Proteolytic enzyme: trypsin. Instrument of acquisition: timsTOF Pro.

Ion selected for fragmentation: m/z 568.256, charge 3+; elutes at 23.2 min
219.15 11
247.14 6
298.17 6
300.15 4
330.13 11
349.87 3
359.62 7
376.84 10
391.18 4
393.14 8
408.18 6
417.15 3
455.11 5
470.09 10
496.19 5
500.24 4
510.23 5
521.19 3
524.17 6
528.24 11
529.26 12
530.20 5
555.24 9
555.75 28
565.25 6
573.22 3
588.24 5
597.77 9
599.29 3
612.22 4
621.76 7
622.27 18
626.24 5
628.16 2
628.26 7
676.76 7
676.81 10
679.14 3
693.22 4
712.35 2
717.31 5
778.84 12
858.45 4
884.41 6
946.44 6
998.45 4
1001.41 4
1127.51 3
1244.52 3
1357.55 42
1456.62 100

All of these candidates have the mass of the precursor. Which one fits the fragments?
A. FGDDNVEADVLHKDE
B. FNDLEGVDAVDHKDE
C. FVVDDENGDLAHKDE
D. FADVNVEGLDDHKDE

Choice C (FVVDDENGDLAHKDE). The b and y ion matches total 2 for A, 2 for B, 11 for C and 2 for D.

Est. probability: 99%
Annotation: y13 1456.62 | y12 1357.55 | y10-NH3^2 555.75 | a2 219.15 | int VDD 330.13 | y4 528.24 | y10-H2O^2 555.24 | y11^2 621.76 | y8 884.41 | b2 247.14 | y4-H2O 510.23 | y9 998.45 | y3 391.18 | y5 599.29 | y10 1127.51 | y6 712.35